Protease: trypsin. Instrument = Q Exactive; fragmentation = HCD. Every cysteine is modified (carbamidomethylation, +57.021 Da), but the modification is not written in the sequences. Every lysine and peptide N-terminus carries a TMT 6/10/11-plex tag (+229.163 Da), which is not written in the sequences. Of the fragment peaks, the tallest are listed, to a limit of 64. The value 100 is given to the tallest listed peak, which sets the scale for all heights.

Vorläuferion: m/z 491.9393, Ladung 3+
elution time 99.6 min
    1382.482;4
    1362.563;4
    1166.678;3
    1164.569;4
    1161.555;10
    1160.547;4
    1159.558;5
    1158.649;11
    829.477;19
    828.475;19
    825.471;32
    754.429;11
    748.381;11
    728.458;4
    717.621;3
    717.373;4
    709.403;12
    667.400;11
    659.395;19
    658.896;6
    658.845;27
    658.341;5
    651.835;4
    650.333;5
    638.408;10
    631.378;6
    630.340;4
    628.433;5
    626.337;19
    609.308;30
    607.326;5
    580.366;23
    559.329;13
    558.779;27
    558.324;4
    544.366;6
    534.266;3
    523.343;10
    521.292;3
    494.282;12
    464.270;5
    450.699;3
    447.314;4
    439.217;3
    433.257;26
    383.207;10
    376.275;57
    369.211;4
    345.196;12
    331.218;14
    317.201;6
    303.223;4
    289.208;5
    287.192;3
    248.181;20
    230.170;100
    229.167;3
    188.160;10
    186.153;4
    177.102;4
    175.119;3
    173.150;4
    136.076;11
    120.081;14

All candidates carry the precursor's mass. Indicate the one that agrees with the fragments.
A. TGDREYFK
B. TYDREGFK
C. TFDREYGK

Choice B, TYDREGFK.

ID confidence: almost certain
Fragment ions: y1 376.275; y2 523.343; y3 580.366; y4 709.403; y5^2 433.257; b1 331.218; b2 494.282; b3 609.308; b4^2 383.207; b4-17 748.381; b5-17^2 439.217; a1 303.223; immonium F 120.081; immonium Y 136.076; cleaved tag 230.170